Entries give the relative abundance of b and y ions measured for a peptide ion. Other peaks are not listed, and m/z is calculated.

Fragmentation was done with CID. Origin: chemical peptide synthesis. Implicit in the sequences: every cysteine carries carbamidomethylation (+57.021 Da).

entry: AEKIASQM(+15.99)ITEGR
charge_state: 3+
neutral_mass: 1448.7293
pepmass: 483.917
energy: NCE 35
mass: [625.332,469.224,438.218,575.315,361.183,361.679,513.303,561.285,722.350,201.087,728.394,545.284,364.701,494.760,875.429,232.140,600.335,442.266,689.853,504.743,329.182,609.805,462.231,288.161,231.619,988.513,175.119,638.316,300.671,181.095,257.155,165.095,937.441,1121.562,1008.478,1089.561,850.409]
abundance: [100.0,73.4,65.8,60.1,50.0,50.0,33.8,29.7,22.5,18.2,17.6,17.5,15.3,15.2,14.1,12.9,12.5,11.0,10.1,9.6,8.7,8.7,7.7,6.1,3.9,1.6,1.6,0.9,0.8,0.7,0.7,0.6,0.2,0.2,0.1,0.1,0.1]
assignment: ["y(11)^2","y(8)^2","b(8)^2","y(5)","y(3)","y(6)^2","b(5)","y(10)^2","y(6)","b(2)","b(7)","b(10)^2","b(7)^2","b(9)^2","b(8)","y(2)","b(6)","b(4)","y(12)^2","y(9)^2","b(3)","b(11)^2","y(4)","y(5)^2","y(4)^2","b(9)","y(1)","b(12)^2","b(6)^2","y(3)^2","b(5)^2","b(3)^2","y(8)","y(10)","y(9)","b(10)","y(7)"]

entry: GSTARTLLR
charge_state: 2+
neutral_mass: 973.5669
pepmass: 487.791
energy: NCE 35
mass: [459.280,473.247,800.462,175.119,401.287,687.378,502.335,574.294,658.436,288.203,365.240,344.193,246.108,317.146,729.473,830.521,237.127,917.553,145.061]
abundance: [100.0,80.4,55.6,37.7,27.3,20.9,20.0,13.1,11.4,11.3,8.9,8.4,5.1,4.8,4.7,3.1,2.9,2.0,0.7]
assignment: ["y(8)^2","b(5)","b(8)","y(1)","y(3)","b(7)","y(4)","b(6)","y(5)","y(2)","y(6)^2","b(7)^2","b(3)","b(4)","y(6)","y(7)","b(5)^2","y(8)","b(2)"]

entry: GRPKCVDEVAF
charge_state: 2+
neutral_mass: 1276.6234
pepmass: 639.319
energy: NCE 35
mass: [556.779,521.261,813.404,698.377,407.205,1041.515,471.727,942.446,214.130,599.308,439.278,1064.508,237.123,465.234,1112.552,336.192,484.231,839.360,349.692,300.158,580.261,311.183,967.455,679.330]
abundance: [100.0,47.8,13.1,11.0,9.0,8.9,8.5,8.3,7.2,6.1,5.2,4.5,4.2,2.5,2.5,2.4,1.4,1.3,1.3,0.9,0.8,0.5,0.5,0.5]
assignment: ["b(10)^2","b(9)^2","b(7)","b(6)","b(7)^2","b(9)","b(8)^2","b(8)","b(2)","b(5)","b(4)","y(9)","y(2)","y(4)","b(10)","y(3)","y(8)^2","y(7)","b(6)^2","b(5)^2","y(5)","b(3)","y(8)","y(6)"]

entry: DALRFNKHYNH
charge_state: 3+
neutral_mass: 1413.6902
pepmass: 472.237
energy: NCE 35
mass: [630.318,845.463,570.242,433.183,423.235,156.077,614.820,717.368,558.278,573.296,456.257,270.120,187.071,491.764,603.325,349.672,406.694,300.155,650.339,217.095,480.228,698.337,302.166,228.632,359.188,959.448,812.380,982.522,1145.585,1115.549,135.563]
abundance: [100.0,80.5,68.1,49.3,42.7,39.2,32.3,31.2,20.3,18.2,17.2,13.6,13.5,11.2,11.1,7.0,5.4,5.4,5.2,5.1,4.5,4.1,3.3,3.3,3.0,1.7,1.5,0.8,0.1,0.1,0.1]
assignment: ["b(10)^2","b(7)","y(4)","y(3)","b(7)^2","y(1)","y(9)^2","b(6)","y(8)^2","b(9)^2","b(4)","y(2)","b(2)","b(8)^2","b(5)","y(5)^2","y(6)^2","b(3)","y(10)^2","y(3)^2","y(7)^2","y(5)","b(5)^2","b(4)^2","b(6)^2","y(7)","y(6)","b(8)","b(9)","y(8)","y(2)^2"]

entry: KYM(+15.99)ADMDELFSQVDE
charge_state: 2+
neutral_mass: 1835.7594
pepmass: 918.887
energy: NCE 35
mass: [845.360,787.847,738.313,837.399,577.246,724.315,510.238,625.265,871.332,756.305,674.283,362.156,490.214,557.233,439.201,263.087,292.166,500.691,436.170]
abundance: [100.0,51.9,37.6,33.1,32.3,30.3,19.7,16.8,15.1,13.8,9.4,8.5,6.2,4.2,3.1,1.7,1.3,1.3,1.2]
assignment: ["b(14)^2","b(13)^2","b(12)^2","y(7)","y(5)","y(6)","b(4)","b(5)","b(7)","b(6)","b(11)^2","y(3)","y(4)","b(9)^2","b(3)","y(2)","b(2)","b(8)^2","b(7)^2"]

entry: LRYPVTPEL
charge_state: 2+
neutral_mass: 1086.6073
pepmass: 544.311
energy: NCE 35
mass: [730.425,358.197,478.764,629.377,459.245,818.429,956.520,270.192,433.256,414.242,655.366,261.145,487.769,530.309,974.531,365.716,827.477,558.313,315.192]
abundance: [100.0,82.0,38.5,15.3,14.7,7.9,6.2,4.3,3.8,3.4,3.0,0.9,0.8,0.7,0.3,0.3,0.2,0.1,0.1]
assignment: ["b(6)","y(3)","b(8)^2","b(5)","y(4)","y(7)","b(8)","b(2)","b(3)","b(7)^2","y(6)","y(2)","y(8)^2","b(4)","y(8)","b(6)^2","b(7)","y(5)","b(5)^2"]

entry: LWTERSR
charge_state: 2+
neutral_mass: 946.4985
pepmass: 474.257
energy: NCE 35
mass: [418.252,648.342,300.171,401.218,175.119,530.261,262.151,773.394,324.675,686.362,547.295,387.201,834.422,274.151,343.685]
abundance: [100.0,57.9,39.2,25.9,22.6,21.7,21.0,18.9,16.6,14.0,13.4,9.3,4.3,3.6,2.9]
assignment: ["y(3)","y(5)","b(2)","b(3)","y(1)","b(4)","y(2)","b(6)","y(5)^2","b(5)","y(4)","b(6)^2","y(6)","y(4)^2","b(5)^2"]

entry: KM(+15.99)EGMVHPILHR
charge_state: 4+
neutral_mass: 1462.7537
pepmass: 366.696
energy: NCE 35
mass: [346.659,318.203,312.178,425.262,436.267,386.732,462.202,520.257,635.399,445.894,530.298,175.119,258.157,415.188,291.180,463.715,593.242,156.593,501.787,405.180,576.799,692.311,538.346,396.882,213.135,277.128,212.471,269.677,309.479,276.138,297.125,203.094,231.604,180.120,829.370,772.458,645.328,668.337]
abundance: [100.0,56.9,26.5,26.0,25.4,24.1,23.8,18.2,18.0,17.5,16.1,13.7,11.9,9.3,8.5,7.7,7.6,7.0,6.7,5.0,4.9,4.9,4.8,3.9,3.6,3.0,2.8,2.5,2.4,1.8,1.7,1.3,1.2,0.7,0.7,0.4,0.3,0.1]
assignment: ["b(6)^2","y(5)^2","y(2)","y(3)","y(7)^2","y(6)^2","b(4)","b(9)^2","y(5)","y(11)^3","y(9)^2","y(1)","y(6)^3","b(7)^2","y(7)^3","b(8)^2","b(5)","y(2)^2","y(8)^2","b(3)","b(10)^2","b(6)","y(4)","y(10)^3","y(3)^2","b(7)^3","y(5)^3","y(4)^2","b(8)^3","b(2)","b(5)^2","b(3)^2","b(4)^2","y(4)^3","b(7)","y(6)","b(11)^2","y(11)^2"]

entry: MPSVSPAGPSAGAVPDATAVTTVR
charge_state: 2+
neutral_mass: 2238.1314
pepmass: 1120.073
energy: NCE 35
mass: [1030.553,1737.913,1512.802,1257.680,1569.823,1209.593,818.473,1129.621,1328.717,982.466,1200.658,1421.673,1824.945,708.378,727.344,756.904,670.323,476.283,502.233,747.436,646.388,785.415,1763.863,1640.860,1415.749,575.351,824.397,1039.488,911.429,933.500,1492.710,1664.795,1593.758,375.235,820.934,1864.911,415.201,1924.013,599.286,1306.646,1965.959,664.862,629.344,316.133]
abundance: [100.0,38.8,38.3,36.5,35.9,29.5,18.5,16.6,10.2,9.3,8.0,7.2,7.2,7.0,5.6,4.9,4.7,4.4,4.3,3.8,3.6,3.4,3.2,3.0,2.8,2.3,2.0,2.0,1.7,1.5,1.5,1.3,1.1,1.0,0.9,0.7,0.7,0.5,0.5,0.5,0.3,0.3,0.3,0.2]
assignment: ["y(10)","y(19)","y(16)","y(13)","y(17)","b(14)","y(8)","y(11)","y(14)","b(11)","y(12)","b(16)","y(20)","y(15)^2","b(8)","y(16)^2","b(7)","y(4)","b(5)","y(7)","y(6)","y(17)^2","b(20)","y(18)","y(15)","y(5)","b(9)","b(12)","b(10)","y(9)","b(17)","b(19)","b(18)","y(3)","y(18)^2","b(21)","b(4)","y(21)","b(6)","b(15)","b(22)","y(14)^2","y(13)^2","b(3)"]

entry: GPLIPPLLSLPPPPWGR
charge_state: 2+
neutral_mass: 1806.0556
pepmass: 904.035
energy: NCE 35
mass: [713.914,1426.821,806.431,1001.639,1006.547,381.250,801.523,1329.768,919.515,770.456,709.378,888.555,1119.631,1098.692,268.166,688.439,612.325,478.302,1195.745,1292.798,1632.951,515.273,575.355,1232.715,1539.905,665.388,826.998,1575.930,616.861,460.261,1652.989,1389.850,560.319]
abundance: [100.0,53.0,45.2,25.2,7.5,5.8,5.1,4.4,4.1,3.0,2.8,2.6,2.4,1.9,1.8,1.5,1.2,1.1,0.8,0.6,0.5,0.5,0.5,0.4,0.4,0.2,0.2,0.2,0.2,0.1,0.1,0.1,0.1]
assignment: ["y(13)^2","y(13)","y(7)","b(10)","y(9)","b(4)","b(8)","y(12)","y(8)","y(14)^2","y(6)","b(9)","y(10)","b(11)","b(3)","b(7)","y(5)","b(5)","b(12)","b(13)","b(16)","y(4)","b(6)","y(11)","y(14)","y(12)^2","y(15)^2","b(15)","y(11)^2","y(8)^2","y(15)","b(14)","y(10)^2"]